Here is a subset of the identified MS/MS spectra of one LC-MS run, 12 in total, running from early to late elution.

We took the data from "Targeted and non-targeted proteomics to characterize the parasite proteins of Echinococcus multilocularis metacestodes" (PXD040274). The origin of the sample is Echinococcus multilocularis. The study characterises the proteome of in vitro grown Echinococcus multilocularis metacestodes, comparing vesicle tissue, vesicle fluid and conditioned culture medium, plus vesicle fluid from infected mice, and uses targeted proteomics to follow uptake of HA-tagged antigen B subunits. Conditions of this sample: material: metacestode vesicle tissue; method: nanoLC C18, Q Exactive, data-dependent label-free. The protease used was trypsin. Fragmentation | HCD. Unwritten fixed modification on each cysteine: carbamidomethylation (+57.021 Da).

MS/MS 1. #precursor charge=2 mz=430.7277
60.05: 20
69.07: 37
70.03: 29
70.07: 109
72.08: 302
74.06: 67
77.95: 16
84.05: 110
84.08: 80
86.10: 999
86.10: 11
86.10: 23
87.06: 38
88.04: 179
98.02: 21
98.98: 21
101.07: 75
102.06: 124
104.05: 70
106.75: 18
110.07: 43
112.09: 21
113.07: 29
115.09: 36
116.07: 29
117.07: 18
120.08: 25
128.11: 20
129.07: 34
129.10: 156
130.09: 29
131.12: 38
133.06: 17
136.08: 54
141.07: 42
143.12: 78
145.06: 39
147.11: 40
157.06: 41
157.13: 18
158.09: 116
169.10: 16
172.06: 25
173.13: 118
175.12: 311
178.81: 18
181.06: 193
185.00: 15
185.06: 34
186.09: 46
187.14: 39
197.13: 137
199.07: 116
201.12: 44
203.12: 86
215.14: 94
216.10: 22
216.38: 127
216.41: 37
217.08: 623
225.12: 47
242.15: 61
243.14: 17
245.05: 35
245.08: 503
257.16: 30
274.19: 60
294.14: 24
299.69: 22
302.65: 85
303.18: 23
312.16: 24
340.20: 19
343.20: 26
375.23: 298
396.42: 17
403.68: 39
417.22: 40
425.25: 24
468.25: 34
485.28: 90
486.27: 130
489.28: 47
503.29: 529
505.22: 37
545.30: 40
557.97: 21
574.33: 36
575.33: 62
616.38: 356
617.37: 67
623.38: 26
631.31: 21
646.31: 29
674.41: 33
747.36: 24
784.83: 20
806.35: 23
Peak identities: {"y1": 175.12, "y2": 274.19, "y3": 375.23, "y4": 503.29, "y5": 616.38, "b2": 245.08, "y1-NH3": 158.09, "y2-NH3": 257.16, "y4-H2O": 485.28, "y4-NH3": 486.27, "y5-H2O 2+": 299.69, "a1": 88.04, "a2": 217.08, "internal TV-CO": 173.13, "internal TV": 201.12, "internal IQ": 242.15, "internal IQT": 343.20, "immonium V": 72.08, "immonium T": 74.06, "immonium E-H2O": 84.05, "immonium L/I": 86.10, "immonium Q": 101.07, "immonium E": 102.06, "immonium R-NH3": 112.09}
Best match: DEIQTVR
Conf.: 98%
Modified residues: none
Intensity explained: 62%
Precursor neutral mass: 859.441 Da

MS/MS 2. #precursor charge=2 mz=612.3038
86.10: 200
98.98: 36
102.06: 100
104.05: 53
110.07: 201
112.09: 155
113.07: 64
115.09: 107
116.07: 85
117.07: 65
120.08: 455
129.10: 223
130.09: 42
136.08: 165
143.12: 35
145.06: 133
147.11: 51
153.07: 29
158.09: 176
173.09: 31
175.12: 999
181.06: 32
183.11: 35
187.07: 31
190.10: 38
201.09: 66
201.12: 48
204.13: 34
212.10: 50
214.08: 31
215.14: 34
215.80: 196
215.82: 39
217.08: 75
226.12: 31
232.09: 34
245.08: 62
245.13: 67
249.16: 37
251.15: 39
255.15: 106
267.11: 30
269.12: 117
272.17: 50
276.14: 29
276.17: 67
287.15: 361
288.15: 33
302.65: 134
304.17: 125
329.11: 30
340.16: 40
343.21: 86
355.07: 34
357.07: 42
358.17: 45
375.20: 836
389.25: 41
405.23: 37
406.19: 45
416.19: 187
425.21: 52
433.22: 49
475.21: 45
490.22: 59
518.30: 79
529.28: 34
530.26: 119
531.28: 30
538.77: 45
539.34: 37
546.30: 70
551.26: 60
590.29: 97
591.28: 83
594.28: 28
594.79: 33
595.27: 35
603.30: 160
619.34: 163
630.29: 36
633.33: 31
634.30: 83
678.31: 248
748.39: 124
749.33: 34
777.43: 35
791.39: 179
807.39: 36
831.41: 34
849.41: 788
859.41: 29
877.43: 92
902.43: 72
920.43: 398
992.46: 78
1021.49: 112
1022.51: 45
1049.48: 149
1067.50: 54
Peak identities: {"y1": 175.12, "y3": 375.20, "y4": 490.22, "y5": 591.28, "y6": 678.31, "y7": 791.39, "y9 2+": 538.77, "b2": 304.17, "b3": 433.22, "b4": 546.30, "b5": 633.33, "b7": 849.41, "b7 2+": 425.21, "b8": 920.43, "b9": 1049.48, "y1-NH3": 158.09, "y3-NH3": 358.17, "y9-NH3 2+": 530.26, "b2-NH3": 287.15, "b3-NH3": 416.19, "b4-NH3": 529.28, "b7-H2O": 831.41, "b8-H2O": 902.43, "a3": 405.23, "a9": 1021.49, "p-H2O 2+": 603.30, "internal AE-CO": 173.09, "internal IS-H2O": 183.11, "internal DA": 187.07, "internal AE": 201.09, "internal IS": 201.12, "internal TD": 217.08, "immonium L/I": 86.10, "immonium E": 102.06, "immonium R-NH3": 112.09, "immonium F": 120.08}
Best match: FREISTDAER
Conf.: 99%
Modified residues: none
Intensity explained: 62%
Precursor neutral mass: 1222.593 Da
Another precursor seems to contribute: SGSDEETELTR (2+), giving b2 145.06, b3 232.09, y2 276.17, y3 389.25, y5 619.34, y6 748.39, y7 877.43

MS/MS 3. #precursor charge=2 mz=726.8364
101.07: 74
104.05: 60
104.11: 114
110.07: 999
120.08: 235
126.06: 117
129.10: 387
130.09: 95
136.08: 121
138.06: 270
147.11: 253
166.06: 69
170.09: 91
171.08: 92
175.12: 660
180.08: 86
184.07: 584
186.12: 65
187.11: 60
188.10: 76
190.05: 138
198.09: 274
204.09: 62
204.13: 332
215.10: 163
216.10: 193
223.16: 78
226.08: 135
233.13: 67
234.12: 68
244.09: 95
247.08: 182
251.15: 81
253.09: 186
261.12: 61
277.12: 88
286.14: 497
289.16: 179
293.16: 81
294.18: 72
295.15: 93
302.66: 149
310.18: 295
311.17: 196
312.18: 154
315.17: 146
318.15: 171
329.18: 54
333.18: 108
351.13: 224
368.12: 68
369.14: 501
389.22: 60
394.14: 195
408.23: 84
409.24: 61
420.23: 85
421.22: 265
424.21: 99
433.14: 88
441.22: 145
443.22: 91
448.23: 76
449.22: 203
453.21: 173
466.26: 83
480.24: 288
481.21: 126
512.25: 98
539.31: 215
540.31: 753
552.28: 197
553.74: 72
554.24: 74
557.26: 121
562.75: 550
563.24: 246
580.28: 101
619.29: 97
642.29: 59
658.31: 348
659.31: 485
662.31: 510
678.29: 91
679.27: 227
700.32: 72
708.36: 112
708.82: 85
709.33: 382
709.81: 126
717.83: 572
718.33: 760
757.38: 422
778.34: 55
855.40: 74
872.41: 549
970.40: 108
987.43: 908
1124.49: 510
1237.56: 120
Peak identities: {"y1": 175.12, "y2": 312.18, "y3": 443.22, "y4": 557.26, "y5": 658.31, "y6": 757.38, "y7": 872.41, "y8": 987.43, "y9": 1124.49, "y9 2+": 562.75, "y10": 1237.56, "y10 2+": 619.29, "b2": 216.10, "b3": 329.18, "y2-NH3": 295.15, "y8-NH3": 970.40, "y9-H2O 2+": 553.74, "y9-NH3 2+": 554.24, "b2-H2O": 198.09, "b3-H2O": 311.17, "b4-H2O": 448.23, "b4-NH3": 449.22, "b6-H2O": 678.29, "b6-NH3": 679.27, "b7-NH3": 778.34, "a1": 101.07, "a2": 188.10, "p-H2O 2+": 717.83, "p-NH3 2+": 718.33, "internal DV-CO": 187.11, "internal DV": 215.10, "internal LH-CO": 223.16, "internal LH": 251.15, "internal HD": 253.09, "internal VTN": 315.17, "internal HDD": 368.12, "internal LHDD": 481.21, "immonium M": 104.05, "immonium H": 110.07}
Best match: QSLHDDVTNMHR
Conf.: 99%
Modified residues: none
Intensity explained: 46%
Precursor neutral mass: 1451.658 Da

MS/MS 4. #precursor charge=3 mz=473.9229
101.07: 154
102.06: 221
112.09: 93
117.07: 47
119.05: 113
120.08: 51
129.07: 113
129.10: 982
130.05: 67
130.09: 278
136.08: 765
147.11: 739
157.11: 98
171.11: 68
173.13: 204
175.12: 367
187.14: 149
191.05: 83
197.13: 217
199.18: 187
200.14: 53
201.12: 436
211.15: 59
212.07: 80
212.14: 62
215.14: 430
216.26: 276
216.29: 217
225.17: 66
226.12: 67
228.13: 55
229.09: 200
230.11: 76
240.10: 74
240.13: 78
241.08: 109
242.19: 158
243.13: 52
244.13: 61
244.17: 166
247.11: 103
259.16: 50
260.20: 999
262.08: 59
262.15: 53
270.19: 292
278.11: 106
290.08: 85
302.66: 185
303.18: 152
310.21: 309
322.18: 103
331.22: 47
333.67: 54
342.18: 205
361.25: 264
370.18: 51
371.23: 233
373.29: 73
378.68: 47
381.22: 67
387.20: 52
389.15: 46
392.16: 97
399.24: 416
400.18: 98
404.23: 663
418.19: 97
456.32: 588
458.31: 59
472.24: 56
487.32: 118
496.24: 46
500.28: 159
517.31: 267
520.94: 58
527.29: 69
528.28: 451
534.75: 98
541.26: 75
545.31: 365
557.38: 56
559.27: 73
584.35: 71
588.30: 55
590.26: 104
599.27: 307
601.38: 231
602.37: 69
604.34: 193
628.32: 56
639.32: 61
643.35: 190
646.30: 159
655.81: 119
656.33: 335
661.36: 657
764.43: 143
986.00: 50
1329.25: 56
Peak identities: {"y1": 147.11, "y2": 260.20, "y3 2+": 187.14, "y4": 487.32, "y4 2+": 244.17, "y6": 764.43, "b2": 270.19, "b3": 399.24, "b4": 528.28, "b5": 656.33, "y1-H2O": 129.10, "y1-NH3": 130.09, "y2-H2O": 242.19, "y5-NH3": 584.35, "b3-H2O": 381.22, "b5-NH3": 639.32, "b10-H2O 2+": 628.32, "a4": 500.28, "internal NNL": 342.18, "internal YNN": 392.16, "immonium Q": 101.07, "immonium E": 102.06, "immonium R-NH3": 112.09, "immonium Y": 136.08}
Best match: RLEEQYNNLLK
Conf.: 99%
Modified residues: none
Intensity explained: 39%
Precursor neutral mass: 1418.747 Da

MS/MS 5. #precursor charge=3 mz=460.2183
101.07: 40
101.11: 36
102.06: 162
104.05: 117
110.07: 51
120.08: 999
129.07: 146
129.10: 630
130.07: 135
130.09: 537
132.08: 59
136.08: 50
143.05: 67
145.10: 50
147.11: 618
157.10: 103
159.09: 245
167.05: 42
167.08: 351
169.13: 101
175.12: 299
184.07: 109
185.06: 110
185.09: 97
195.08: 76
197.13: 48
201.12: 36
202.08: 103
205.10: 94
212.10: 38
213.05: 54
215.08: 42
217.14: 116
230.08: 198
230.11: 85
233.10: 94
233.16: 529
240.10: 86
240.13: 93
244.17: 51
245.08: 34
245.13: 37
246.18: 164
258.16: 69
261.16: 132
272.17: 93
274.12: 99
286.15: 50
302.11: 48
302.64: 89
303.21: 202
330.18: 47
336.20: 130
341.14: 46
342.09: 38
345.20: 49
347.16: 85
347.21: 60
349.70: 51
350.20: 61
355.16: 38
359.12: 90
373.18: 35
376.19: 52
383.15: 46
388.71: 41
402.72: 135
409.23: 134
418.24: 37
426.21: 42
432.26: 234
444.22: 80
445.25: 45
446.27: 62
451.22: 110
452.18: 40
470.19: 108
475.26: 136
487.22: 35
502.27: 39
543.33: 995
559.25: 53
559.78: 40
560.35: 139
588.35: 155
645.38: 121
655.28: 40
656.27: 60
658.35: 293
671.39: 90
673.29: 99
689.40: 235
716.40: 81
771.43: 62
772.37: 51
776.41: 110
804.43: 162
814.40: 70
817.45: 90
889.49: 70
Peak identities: {"y1": 175.12, "y3": 347.16, "y4": 475.26, "y5": 588.35, "y6": 716.40, "y7": 817.45, "y7 2+": 409.23, "y8 2+": 502.27, "y9 2+": 559.78, "y6-H2O 2+": 349.70, "y6-NH3 2+": 350.20, "a1": 102.06, "a2": 233.10, "immonium Q": 101.07, "immonium K": 101.11, "immonium M": 104.05, "immonium W": 159.09}
Best match: EMDWTQIKGDR
Conf.: 90%
Modified residues: none
Intensity explained: 14%
Precursor neutral mass: 1377.633 Da
Another precursor seems to contribute: FLDPVTAR (2+), giving b2 261.16, y3 347.21, b3 376.19, y5 543.33, y6 658.35, y7 771.43

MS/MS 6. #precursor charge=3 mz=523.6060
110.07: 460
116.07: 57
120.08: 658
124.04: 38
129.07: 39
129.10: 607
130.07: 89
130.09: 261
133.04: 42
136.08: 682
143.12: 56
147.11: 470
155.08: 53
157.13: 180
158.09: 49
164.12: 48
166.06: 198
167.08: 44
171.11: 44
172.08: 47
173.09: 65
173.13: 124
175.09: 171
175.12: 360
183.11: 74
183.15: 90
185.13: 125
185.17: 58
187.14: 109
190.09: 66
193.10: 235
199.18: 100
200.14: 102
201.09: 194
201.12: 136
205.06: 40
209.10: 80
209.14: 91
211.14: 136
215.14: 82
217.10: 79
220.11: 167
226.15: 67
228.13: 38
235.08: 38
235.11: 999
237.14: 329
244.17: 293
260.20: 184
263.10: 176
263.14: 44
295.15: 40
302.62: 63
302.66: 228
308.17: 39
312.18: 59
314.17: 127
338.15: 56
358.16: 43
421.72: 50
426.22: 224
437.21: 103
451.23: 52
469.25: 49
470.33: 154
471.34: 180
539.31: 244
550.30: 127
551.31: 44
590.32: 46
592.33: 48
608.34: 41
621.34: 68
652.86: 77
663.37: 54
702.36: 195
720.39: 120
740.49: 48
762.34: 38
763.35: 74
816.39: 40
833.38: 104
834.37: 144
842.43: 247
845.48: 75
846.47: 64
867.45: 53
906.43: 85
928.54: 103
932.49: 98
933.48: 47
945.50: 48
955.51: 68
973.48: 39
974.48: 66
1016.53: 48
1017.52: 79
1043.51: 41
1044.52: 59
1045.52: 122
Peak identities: {"y1": 175.12, "y2": 312.18, "y3": 426.22, "y4": 539.31, "y5": 702.36, "y7": 906.43, "b2": 237.14, "b3": 308.17, "b4": 437.21, "b5": 550.30, "b6": 663.37, "b7": 720.39, "b8": 867.45, "y1-NH3": 158.09, "y2-NH3": 295.15, "y7-CH4SO": 842.43, "y8-CH4SO": 955.51, "a2": 209.14, "internal AEL": 314.17, "internal HAE": 338.15, "internal HAEL": 451.23, "immonium H": 110.07, "immonium Y": 136.08}
Best match: VHAELLGM(+15.99)YLNHR
Conf.: 99%
Modified residues: oxidation on M8
Intensity explained: 29%
Precursor neutral mass: 1567.796 Da

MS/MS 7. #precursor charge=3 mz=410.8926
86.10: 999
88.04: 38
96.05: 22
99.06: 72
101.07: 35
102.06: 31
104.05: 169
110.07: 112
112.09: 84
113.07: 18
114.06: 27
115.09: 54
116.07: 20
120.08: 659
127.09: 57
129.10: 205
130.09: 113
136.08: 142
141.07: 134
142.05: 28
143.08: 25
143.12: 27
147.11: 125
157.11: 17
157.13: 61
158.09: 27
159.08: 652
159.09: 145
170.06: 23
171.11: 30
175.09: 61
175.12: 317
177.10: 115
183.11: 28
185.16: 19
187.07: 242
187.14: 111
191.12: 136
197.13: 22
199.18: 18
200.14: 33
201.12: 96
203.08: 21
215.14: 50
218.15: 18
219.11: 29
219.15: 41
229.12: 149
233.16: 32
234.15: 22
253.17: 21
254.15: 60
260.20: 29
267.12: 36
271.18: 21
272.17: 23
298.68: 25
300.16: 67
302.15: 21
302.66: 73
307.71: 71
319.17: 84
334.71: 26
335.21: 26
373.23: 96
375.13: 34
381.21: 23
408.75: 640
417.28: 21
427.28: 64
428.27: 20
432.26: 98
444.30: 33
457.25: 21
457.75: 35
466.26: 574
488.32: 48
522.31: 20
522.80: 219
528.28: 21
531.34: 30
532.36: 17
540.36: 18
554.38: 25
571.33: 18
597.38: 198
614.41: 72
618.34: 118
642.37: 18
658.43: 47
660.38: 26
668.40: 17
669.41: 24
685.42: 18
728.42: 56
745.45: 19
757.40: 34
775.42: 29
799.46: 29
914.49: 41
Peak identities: {"y1": 175.12, "y3": 444.30, "y5": 614.41, "y5 2+": 307.71, "y6": 745.45, "y6 2+": 373.23, "y7 2+": 408.75, "y8 2+": 466.26, "y9 2+": 522.80, "b2": 187.07, "b3": 300.16, "y1-H2O": 157.11, "y1-NH3": 158.09, "y3-NH3": 427.28, "y4-NH3": 540.36, "y5-NH3": 597.38, "y6-NH3": 728.42, "y7-NH3": 799.46, "y8-NH3": 914.49, "y8-H2O 2+": 457.25, "y8-NH3 2+": 457.75, "a1": 88.04, "a2": 159.08, "internal GI-CO": 143.12, "internal GI": 171.11, "internal ID-CO": 201.12, "internal AM": 203.08, "internal ID": 229.12, "internal DAMG": 375.13, "immonium L/I": 86.10, "immonium M": 104.05, "immonium R-NH3": 112.09}
Best match: DAIDAMGIIRR
Conf.: 99%
Modified residues: none
Intensity explained: 57%
Precursor neutral mass: 1229.656 Da

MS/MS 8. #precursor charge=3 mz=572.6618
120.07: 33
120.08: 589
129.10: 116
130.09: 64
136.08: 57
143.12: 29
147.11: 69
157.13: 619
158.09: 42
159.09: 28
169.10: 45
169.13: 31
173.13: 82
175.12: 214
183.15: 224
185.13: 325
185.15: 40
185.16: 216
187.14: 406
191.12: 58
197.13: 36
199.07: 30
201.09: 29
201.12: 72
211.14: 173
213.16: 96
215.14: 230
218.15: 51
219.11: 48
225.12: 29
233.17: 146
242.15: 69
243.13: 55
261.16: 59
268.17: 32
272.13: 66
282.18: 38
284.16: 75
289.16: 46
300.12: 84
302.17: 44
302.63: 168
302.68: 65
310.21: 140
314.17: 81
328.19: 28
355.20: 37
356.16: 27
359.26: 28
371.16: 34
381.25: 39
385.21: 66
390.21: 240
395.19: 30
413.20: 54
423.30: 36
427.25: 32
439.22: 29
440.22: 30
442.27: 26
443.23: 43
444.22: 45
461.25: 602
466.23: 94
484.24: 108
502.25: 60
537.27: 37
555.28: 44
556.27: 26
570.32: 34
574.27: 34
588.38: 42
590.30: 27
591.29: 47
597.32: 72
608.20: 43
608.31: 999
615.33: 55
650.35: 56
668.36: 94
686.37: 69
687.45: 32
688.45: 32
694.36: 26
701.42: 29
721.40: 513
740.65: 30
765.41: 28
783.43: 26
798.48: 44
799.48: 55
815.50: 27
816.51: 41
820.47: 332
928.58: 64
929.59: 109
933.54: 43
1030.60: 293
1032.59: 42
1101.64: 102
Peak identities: {"y1": 175.12, "y2": 289.16, "y3": 390.21, "y4": 461.25, "y5": 608.31, "y6": 721.40, "y7": 820.47, "y8": 933.54, "y9": 1030.60, "y10": 1101.64, "b2": 185.13, "b3": 314.17, "b5": 502.25, "b6": 615.33, "b7": 686.37, "b8": 783.43, "y1-NH3": 158.09, "y2-NH3": 272.13, "y4-NH3": 444.22, "y5-H2O": 590.30, "y5-NH3": 591.29, "b5-H2O": 484.24, "b6-H2O": 597.32, "b7-H2O": 668.36, "b8-H2O": 765.41, "a2": 157.13, "internal AP": 169.10, "internal PI-CO": 183.15, "internal IV-CO": 185.16, "internal TI-CO": 187.14, "internal FA-CO": 191.12, "internal TI-H2O": 197.13, "internal PI": 211.14, "internal IV": 213.16, "internal TI": 215.14, "internal FA": 219.11, "internal LE-H2O": 225.12, "internal IF-CO": 233.17, "internal LE": 243.13, "internal IF": 261.16, "internal IAP": 282.18, "internal STI-H2O": 284.16, "internal STI": 302.17, "internal PIV": 310.21, "internal PIVI": 423.30, "immonium F": 120.08}
Best match: ALESTIAPIVIFATNR
Conf.: 99%
Modified residues: none
Intensity explained: 75%
Precursor neutral mass: 1714.964 Da

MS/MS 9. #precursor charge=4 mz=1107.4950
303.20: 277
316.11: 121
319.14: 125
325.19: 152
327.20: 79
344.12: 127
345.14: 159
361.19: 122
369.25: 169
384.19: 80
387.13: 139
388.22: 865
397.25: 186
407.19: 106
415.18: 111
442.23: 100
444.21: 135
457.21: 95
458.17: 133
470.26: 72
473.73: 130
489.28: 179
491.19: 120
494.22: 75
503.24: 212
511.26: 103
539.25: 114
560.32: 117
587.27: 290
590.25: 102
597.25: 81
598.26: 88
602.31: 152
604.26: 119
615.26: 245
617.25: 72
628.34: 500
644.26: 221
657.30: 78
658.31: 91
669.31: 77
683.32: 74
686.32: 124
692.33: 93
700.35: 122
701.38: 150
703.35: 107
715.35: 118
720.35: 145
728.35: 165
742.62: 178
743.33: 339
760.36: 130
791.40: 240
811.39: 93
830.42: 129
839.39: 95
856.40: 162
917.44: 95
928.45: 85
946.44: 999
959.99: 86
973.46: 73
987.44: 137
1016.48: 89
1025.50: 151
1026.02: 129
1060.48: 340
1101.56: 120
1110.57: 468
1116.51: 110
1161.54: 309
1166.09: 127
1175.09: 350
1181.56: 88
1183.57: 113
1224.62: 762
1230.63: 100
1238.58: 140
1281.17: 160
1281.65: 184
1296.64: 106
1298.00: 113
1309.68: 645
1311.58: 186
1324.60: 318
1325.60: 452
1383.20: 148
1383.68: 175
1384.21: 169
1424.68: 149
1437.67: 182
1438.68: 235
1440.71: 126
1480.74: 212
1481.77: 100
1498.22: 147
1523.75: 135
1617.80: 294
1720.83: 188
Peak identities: {"y3": 303.20, "y4": 489.28, "y5": 560.32, "y6": 720.35, "y8": 946.44, "y8 2+": 473.73, "y9": 1060.48, "y10": 1161.54, "y11": 1324.60, "y12": 1437.67, "y15": 1720.83, "b3": 316.11, "b6": 615.26, "b7": 728.35, "b9": 987.44, "y8-H2O": 928.45, "y13-NH3 2+": 760.36, "b6-H2O": 597.25, "a6": 587.27, "a7": 700.35, "internal PEC": 387.13, "internal DEGI": 415.18, "internal PECA": 458.17, "y11 isotope": 1325.60, "y12 isotope": 1438.68}
Best match: AEDEGILCVEGMCGGNVHIDYNCIPSVIYTNPECAWVGK
Conf.: 90%
Modified residues: only the fixed ones
Intensity explained: 31%
Precursor neutral mass: 4425.951 Da

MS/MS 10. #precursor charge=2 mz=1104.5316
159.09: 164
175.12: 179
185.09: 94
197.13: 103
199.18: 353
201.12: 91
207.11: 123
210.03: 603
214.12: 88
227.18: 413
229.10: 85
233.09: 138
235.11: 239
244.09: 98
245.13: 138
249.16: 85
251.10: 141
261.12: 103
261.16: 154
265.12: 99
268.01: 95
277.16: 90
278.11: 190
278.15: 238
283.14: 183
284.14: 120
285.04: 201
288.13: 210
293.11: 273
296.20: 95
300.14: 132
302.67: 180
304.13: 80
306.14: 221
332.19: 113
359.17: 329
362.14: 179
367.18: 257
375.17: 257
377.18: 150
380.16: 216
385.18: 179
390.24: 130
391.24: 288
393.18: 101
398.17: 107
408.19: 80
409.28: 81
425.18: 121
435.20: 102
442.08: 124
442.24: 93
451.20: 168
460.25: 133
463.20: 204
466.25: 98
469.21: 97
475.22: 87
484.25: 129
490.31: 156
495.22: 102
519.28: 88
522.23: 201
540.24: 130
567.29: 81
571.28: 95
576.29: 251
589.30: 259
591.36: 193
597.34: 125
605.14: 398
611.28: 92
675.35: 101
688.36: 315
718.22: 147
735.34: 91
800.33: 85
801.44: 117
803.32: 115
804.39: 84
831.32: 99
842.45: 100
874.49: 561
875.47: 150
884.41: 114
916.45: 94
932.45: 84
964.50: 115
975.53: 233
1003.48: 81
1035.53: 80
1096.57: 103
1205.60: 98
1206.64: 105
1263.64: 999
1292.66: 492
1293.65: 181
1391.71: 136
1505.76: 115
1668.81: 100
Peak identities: {"y2": 278.15, "y3": 391.24, "y4": 490.31, "y5": 591.36, "y7": 874.49, "y8": 975.53, "y10": 1205.60, "y11": 1292.66, "y12": 1391.71, "y13": 1505.76, "y14": 1668.81, "b3": 306.14, "b4": 393.18, "b5": 540.24, "y2-NH3": 261.12, "b3-H2O": 288.13, "b4-H2O": 375.17, "b5-H2O": 522.23, "b7-NH3": 800.33, "internal TPW-H2O": 367.18, "internal YNV": 377.18, "internal YSF-H2O": 380.16, "internal TPW": 385.18, "internal YSF": 398.17, "internal FYN": 425.18, "internal AYSF": 469.21, "internal PWTV": 484.25, "internal PWTVL": 597.34, "immonium W": 159.09}
Best match: AAYSFYNVSTETPWTVLMK
Conf.: 90%
Modified residues: none
Intensity explained: 32%
Precursor neutral mass: 2207.049 Da

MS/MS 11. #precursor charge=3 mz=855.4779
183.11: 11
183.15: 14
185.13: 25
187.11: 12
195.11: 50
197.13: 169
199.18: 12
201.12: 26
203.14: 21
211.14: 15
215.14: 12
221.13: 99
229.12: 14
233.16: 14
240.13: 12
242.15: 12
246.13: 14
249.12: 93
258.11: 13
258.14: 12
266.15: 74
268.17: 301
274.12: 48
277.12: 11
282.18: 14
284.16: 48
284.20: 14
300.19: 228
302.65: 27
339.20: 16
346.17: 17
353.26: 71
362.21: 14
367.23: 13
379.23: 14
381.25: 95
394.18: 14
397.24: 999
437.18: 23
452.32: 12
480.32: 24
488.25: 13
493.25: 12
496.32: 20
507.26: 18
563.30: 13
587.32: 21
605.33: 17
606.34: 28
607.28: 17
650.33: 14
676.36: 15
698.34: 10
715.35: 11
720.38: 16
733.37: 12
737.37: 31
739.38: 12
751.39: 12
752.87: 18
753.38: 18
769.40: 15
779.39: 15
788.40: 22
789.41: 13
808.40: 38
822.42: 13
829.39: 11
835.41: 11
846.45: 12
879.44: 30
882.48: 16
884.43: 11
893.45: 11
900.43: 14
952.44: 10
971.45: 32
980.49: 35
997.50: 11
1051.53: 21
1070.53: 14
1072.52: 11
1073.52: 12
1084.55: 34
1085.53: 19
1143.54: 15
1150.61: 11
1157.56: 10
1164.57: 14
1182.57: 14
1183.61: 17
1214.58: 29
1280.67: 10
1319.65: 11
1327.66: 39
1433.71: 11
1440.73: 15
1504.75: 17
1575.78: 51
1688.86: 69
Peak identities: {"y2": 203.14, "y3": 300.19, "y4": 397.24, "y5": 496.32, "b2": 249.12, "b3": 362.21, "b6": 605.33, "b12": 1319.65, "b13": 1433.71, "b14": 1504.75, "b14 2+": 752.87, "b15": 1575.78, "b15 2+": 788.40, "b16": 1688.86, "y2-H2O": 185.13, "y3-H2O": 282.18, "y4-H2O": 379.23, "b5-H2O": 488.25, "b6-H2O": 587.32, "b9-H2O": 952.44, "b15-H2O 2+": 779.39, "a2": 221.13, "internal IP-CO": 183.15, "internal SV": 187.11, "internal PP": 195.11, "internal PV": 197.13, "internal IP": 211.14, "internal LGS-H2O": 240.13, "internal LGS": 258.14, "internal PPA": 266.15, "internal PVA": 268.17, "internal VAI": 284.20, "internal AIPV": 381.25, "internal HNAA": 394.18, "internal PVAIV": 480.32}
Best match: TFLGSVSDYIVHNAAIPVAIVPPAL
Conf.: 99%
Modified residues: none
Intensity explained: 68%
Precursor neutral mass: 2563.412 Da

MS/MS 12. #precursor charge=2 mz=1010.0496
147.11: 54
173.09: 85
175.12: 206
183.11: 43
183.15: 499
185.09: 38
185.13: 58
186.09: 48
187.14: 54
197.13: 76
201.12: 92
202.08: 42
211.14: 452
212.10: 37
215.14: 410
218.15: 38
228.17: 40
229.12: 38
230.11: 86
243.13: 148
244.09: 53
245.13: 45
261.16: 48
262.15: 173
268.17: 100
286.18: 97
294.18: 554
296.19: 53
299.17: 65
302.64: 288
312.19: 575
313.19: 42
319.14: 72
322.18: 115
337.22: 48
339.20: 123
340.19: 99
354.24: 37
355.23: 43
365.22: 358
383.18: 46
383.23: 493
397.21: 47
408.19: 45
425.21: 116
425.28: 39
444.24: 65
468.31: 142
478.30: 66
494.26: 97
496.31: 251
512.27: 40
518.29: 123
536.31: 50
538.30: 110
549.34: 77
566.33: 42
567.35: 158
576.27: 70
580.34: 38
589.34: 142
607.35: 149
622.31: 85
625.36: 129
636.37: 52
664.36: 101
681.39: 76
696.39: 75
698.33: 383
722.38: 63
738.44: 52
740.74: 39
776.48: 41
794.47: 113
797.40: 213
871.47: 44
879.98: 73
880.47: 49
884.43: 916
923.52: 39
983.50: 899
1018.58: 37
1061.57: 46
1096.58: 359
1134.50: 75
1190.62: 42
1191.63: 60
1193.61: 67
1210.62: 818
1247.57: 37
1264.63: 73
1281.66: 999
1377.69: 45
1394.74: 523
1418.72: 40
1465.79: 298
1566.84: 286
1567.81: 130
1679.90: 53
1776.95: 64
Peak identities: {"y1": 175.12, "y2": 262.15, "y3": 425.21, "y4": 538.30, "y5": 698.33, "y6": 797.40, "y7": 884.43, "y8": 983.50, "y9": 1096.58, "y10": 1210.62, "y11": 1281.66, "y12": 1394.74, "y13": 1465.79, "y14": 1566.84, "y15": 1679.90, "y16": 1776.95, "b2": 243.13, "b3": 340.19, "b7": 738.44, "b9": 923.52, "y2-NH3": 245.13, "y3-NH3": 408.19, "y11-NH3": 1264.63, "y16-H2O 2+": 879.98, "y16-NH3 2+": 880.47, "b3-H2O": 322.18, "b5-H2O": 536.31, "b6-H2O": 607.35, "b10-H2O": 1018.58, "a2": 215.14, "a3": 312.19, "internal TA": 173.09, "internal IP-CO": 183.15, "internal AL": 185.13, "internal AN": 186.09, "internal IP": 211.14, "internal LTA-H2O": 268.17, "internal LTA": 286.18, "internal LAN": 299.17, "internal PLTA": 383.23, "internal IPLT": 425.28, "internal PLTAL": 496.31, "internal PLTALA": 567.35}
Best match: EIPLTALANLVSVCLYSR
Conf.: 99%
Modified residues: only the fixed ones
Intensity explained: 69%
Precursor neutral mass: 2018.085 Da